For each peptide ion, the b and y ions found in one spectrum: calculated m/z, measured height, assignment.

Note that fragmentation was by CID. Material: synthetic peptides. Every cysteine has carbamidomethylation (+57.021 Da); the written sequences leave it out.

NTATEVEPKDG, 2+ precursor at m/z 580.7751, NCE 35
191.0663	1	y2+
216.0979	2	b2+
287.1350	3	b3+
319.1612	3	y3+
388.1827	5	b4+
416.2140	100	y4+
437.7113	2	y8++
473.2298	5	y9++
485.7456	3	b9++
517.2253	12	b5+
523.7537	7	y10++
543.2591	25	b10++
545.2566	32	y5+
616.2937	16	b6+
644.3250	23	y6+
745.3363	60	b7+
773.3676	13	y7+
842.3890	3	b8+
874.4153	19	y8+
945.4524	4	y9+
970.4840	8	b9+

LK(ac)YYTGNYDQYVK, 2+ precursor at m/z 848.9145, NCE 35
246.1812	2	y2+
284.1969	23	b2+
384.7000	1	b6++
409.2445	14	y3+
447.2602	30	b3+
465.2218	1	y7++
537.3031	8	y4+
580.7666	2	b9++
610.3235	14	b4+
625.7880	2	y10++
652.3301	13	y5+
707.3197	5	y11++
711.3712	13	b5+
726.3275	8	b11++
768.3926	7	b6+
775.8618	5	b12++
792.3724	12	y12++
815.3934	16	y6+
882.4356	4	b7+
929.4363	11	y7+
986.4578	53	y8+
1045.4989	7	b8+
1087.5055	53	y9+
1160.5259	7	b9+
1250.5688	55	y10+
1288.5845	12	b10+
1413.6321	100	y11+
1451.6478	11	b11+
1550.7162	18	b12+

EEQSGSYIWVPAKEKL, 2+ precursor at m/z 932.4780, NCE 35
389.2395	2	y3+
517.3344	5	y4+
588.3715	2	y5+
618.2366	2	b6+
667.3793	4	y11++
685.4243	100	y6+
695.8901	1	y12++
739.4061	2	y13++
781.2999	3	b7+
784.4927	22	y7+
802.8832	1	b14++
803.4354	4	y14++
866.9307	7	b15++
867.9567	10	y15++
894.3840	6	b8+
970.5720	24	y8+
1080.4633	7	b9+
1083.6561	12	y9+
1179.5317	22	b10+
1246.7194	6	y10+
1333.7515	2	y11+
1347.6216	1	b12+
1390.7729	5	y12+
1477.8049	4	y13+
1604.7592	3	b14+
1605.8635	2	y14+

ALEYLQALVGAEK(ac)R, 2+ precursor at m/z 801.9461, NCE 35
345.2245	7	y2+
474.2671	17	y3+
477.2344	3	b4+
545.3042	20	y4+
590.3184	7	b5+
602.3256	100	y5+
645.3643	1	y11++
701.3940	31	y6+
709.8856	2	y12++
718.3770	7	b6+
789.4141	12	b7+
814.4781	16	y7+
885.5153	15	y8+
902.4982	22	b8+
1001.5666	66	b9+
1013.5738	12	y9+
1058.5880	17	b10+
1126.6578	3	y10+
1129.6252	15	b11+
1258.6677	8	b12+
1289.7212	2	y11+
1428.7733	4	b13+

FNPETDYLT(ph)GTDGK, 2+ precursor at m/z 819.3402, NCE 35
262.1186	5	b2+
319.1612	2	y3+
477.2303	5	y5+
488.2140	1	b4+
575.7368	1	y10++
589.2617	2	b5+
640.2581	32	y11++
658.2444	5	y6+
688.7845	100	y12++
704.2886	6	b6+
745.8060	4	y13++
771.3284	17	y7+
867.3519	2	b7+
934.3918	5	y8+
980.4360	3	b8+
1049.4187	5	y9+
1150.4664	6	y10+
1279.5089	2	y11+
1376.5618	17	y12+
1434.5461	1	b12+

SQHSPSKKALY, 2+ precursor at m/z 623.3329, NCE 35
216.0979	2	b2+
295.1652	5	y2+
353.1568	6	b3+
366.2024	1	y3+
440.1888	16	b4+
447.2582	2	y8++
476.2540	11	b9++
494.2973	6	y4+
515.7877	35	y9++
532.7960	100	b10++
537.2416	1	b5+
579.8170	5	y10++
709.4243	1	y6+
752.3686	4	b7+
806.4771	23	y7+
880.4636	6	b8+
893.5091	16	y8+
951.5007	4	b9+
1030.5680	6	y9+

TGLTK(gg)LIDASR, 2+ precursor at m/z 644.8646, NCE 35
262.1510	14	y2+
272.1605	6	b3+
333.1881	54	y3+
373.2082	8	b4+
448.2150	100	y4+
458.7642	10	y7++
478.7742	2	b8++
509.2880	76	y8++
514.2928	5	b9++
557.8088	6	b10++
561.2991	91	y5+
565.8300	42	y9++
594.3408	9	y10++
615.3461	38	b5+
674.3832	99	y6+
728.4301	43	b6+
841.5142	57	b7+
916.5211	51	y7+
956.5411	30	b8+
1017.5687	28	y8+
1027.5782	15	b9+
1114.6102	10	b10+
1130.6528	2	y9+

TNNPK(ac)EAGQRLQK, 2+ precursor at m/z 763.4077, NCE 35
216.0979	2	b2+
275.1714	4	y2+
330.1408	3	b3+
363.6745	2	b6++
365.2219	2	y6++
388.2554	8	y3+
399.1931	2	b7++
427.1936	2	b4+
544.3566	13	y4+
550.3146	7	y9++
569.7836	4	b10++
597.2991	7	b5+
598.8409	100	y10++
626.3256	3	b11++
655.8624	61	y11++
672.4152	15	y5+
690.3549	15	b12++
712.8839	9	y12++
726.3417	13	b6+
729.4366	36	y6+
797.3788	11	b7+
800.4737	41	y7+
854.4003	3	b8+
929.5163	29	y8+
982.4589	5	b9+
1099.6218	6	y9+
1138.5599	12	b10+
1196.6746	44	y10+
1251.6440	20	b11+
1310.7175	4	y11+
1379.7026	9	b12+

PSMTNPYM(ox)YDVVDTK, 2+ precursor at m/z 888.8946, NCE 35
316.1326	2	b3+
363.1874	8	y3+
417.1802	6	b4+
462.2558	9	y4+
493.7286	3	y8++
531.2231	45	b5+
561.3243	12	y5+
575.2603	4	y9++
623.7866	3	y10++
628.2759	10	b6+
676.3512	21	y6+
680.8081	4	y11++
731.3320	3	y12++
791.3392	3	b7+
796.8522	9	y13++
839.4146	20	y7+
840.3682	10	y14++
938.3746	6	b8+
986.4500	10	y8+
1101.4380	3	b9+
1149.5133	7	y9+
1216.4650	12	b10+
1246.5660	100	y10+
1315.5333	5	b11+
1360.6089	23	y11+
1414.6018	12	b12+
1461.6566	9	y12+
1529.6287	24	b13+
1592.6971	3	y13+
1630.6764	2	b14+

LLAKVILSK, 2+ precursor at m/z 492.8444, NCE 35
147.1128	2	y1+
227.1754	23	b2+
234.1448	12	y2+
298.2125	4	b3+
344.2418	4	y6++
347.2289	10	y3+
379.7604	38	y7++
426.3075	3	b4+
436.3024	47	y8++
460.3130	16	y4+
525.3759	10	b5+
559.3813	34	y5+
638.4600	10	b6+
687.4763	23	y6+
751.5440	15	b7+
758.5134	100	y7+
838.5760	11	b8+
871.5975	5	y8+

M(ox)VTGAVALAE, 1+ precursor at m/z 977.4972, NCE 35
476.2173	2	b5+
502.2871	3	y5+
575.2858	16	b6+
630.3457	4	y7+
646.3229	19	b7+
731.3934	21	y8+
759.4069	82	b8+
830.4440	100	b9+

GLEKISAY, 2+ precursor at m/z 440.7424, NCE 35
171.1128	29	b2+
182.0812	43	y1+
253.1183	15	y2+
300.1554	7	b3+
340.1503	7	y3+
350.2054	2	b7++
355.6896	4	y6++
412.2316	4	y7++
428.2504	6	b4+
453.2344	4	y4+
541.3344	13	b5+
581.3293	25	y5+
628.3665	19	b6+
699.4036	64	b7+
710.3719	100	y6+

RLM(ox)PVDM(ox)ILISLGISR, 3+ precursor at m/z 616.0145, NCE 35
257.6440	2	b4++
262.1510	6	y2+
273.1739	2	y5++
364.6916	1	b6++
373.2320	8	y7++
375.2350	18	y3+
417.2278	5	b3+
429.7740	4	y8++
432.2565	88	y4+
438.2093	4	b7++
486.3160	6	y9++
494.7513	24	b8++
514.2806	8	b4+
545.3406	26	y5+
551.2934	100	b9++
559.8337	18	y10++
607.8354	62	b10++
632.3726	33	y6+
651.3514	34	b11++
666.8814	4	y12++
707.8935	18	b12++
715.4078	8	y13++
728.3760	6	b6+
736.4042	52	b13++
745.4567	38	y7+
788.9255	6	y14++
792.9462	44	b14++
836.4622	25	b15++
845.4675	2	y15++
858.5407	13	y8+
875.4114	5	b7+
971.6248	3	y9+
988.4954	11	b8+
1101.5795	6	b9+
1118.6602	2	y10+

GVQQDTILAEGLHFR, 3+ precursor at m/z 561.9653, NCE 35
285.1557	4	b3+
415.2194	2	y7++
471.7614	5	y8++
528.2413	4	b5+
578.8273	4	y10++
629.3518	1	y5+
636.3408	17	y11++
700.3701	30	y12++
755.3884	21	b14++
764.3994	100	y13++